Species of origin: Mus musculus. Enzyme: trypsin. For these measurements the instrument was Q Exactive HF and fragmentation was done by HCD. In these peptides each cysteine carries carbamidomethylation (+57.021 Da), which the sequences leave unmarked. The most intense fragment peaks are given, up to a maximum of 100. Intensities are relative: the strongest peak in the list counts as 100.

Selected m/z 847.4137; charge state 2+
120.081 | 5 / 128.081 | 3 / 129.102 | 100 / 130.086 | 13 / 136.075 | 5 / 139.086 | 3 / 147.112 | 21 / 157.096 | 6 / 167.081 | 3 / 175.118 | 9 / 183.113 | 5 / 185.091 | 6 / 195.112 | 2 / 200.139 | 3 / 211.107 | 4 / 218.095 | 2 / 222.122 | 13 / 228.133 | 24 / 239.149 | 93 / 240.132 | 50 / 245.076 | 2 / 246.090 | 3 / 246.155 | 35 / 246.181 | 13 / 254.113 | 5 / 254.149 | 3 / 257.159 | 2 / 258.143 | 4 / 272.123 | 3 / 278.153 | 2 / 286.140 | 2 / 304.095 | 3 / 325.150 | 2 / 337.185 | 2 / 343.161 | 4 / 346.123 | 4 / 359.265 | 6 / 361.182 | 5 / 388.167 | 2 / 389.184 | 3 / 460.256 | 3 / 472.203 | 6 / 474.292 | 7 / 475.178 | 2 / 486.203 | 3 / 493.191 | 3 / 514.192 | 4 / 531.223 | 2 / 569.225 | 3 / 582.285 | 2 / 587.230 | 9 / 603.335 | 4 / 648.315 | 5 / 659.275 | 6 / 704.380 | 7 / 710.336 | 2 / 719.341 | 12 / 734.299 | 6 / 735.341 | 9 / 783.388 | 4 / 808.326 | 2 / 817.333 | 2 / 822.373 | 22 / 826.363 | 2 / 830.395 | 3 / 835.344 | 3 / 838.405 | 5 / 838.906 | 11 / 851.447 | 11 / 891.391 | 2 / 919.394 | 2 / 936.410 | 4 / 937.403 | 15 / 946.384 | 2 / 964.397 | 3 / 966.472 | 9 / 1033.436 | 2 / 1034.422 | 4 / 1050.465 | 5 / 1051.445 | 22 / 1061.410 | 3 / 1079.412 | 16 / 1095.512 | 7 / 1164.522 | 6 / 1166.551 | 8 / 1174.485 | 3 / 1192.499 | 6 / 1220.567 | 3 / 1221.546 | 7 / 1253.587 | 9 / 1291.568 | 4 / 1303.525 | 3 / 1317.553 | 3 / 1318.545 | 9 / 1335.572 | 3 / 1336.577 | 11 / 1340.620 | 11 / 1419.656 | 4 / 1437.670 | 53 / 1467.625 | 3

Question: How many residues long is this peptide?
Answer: Its length is 15 residues.

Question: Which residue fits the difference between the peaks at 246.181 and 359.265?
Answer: The peaks are 113.084 apart, matching leucine or isoleucine (L/I) with residue mass 113.084.

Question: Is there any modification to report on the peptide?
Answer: None to report.

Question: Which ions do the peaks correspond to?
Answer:
- 120.081: imm(F)
- 129.102: y1-H2O
- 130.086: y1-NH3
- 147.112: y1
- 157.096: internal PS-CO
- 167.081: internal PS-H2O
- 185.091: internal PS
- 239.149: b2-H2O
- 240.132: b2-NH3
- 245.076: internal ED
- 246.181: y2
- 254.113: internal PSS-H2O
- 257.159: b2
- 272.123: internal PSS
- 337.185: b3-NH3
- 343.161: internal PSSA
- 346.123: internal TED
- 359.265: y3
- 472.203: internal PSSAE
- 474.292: y4
- 493.191: internal EDFT
- 582.285: b6-NH3
- 587.230: internal PSSAED
- 603.335: y5
- 659.275: b12-H2O 2+
- 704.380: y6
- 719.341: y13 2+
- 783.388: y14 2+
- 826.363: b8-NH3
- 838.405: precursor-H2O 2+
- 838.906: precursor-NH3 2+
- 851.447: y7
- 966.472: y8
- 1095.512: y9
- 1166.551: y10
- 1253.587: y11
- 1317.553: b12-H2O
- 1318.545: b12-NH3
- 1335.572: b12
- 1340.620: y12
- 1419.656: y13-H2O
- 1437.670: y13

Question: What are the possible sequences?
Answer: QKPSSAEDFTEDIVK [99%]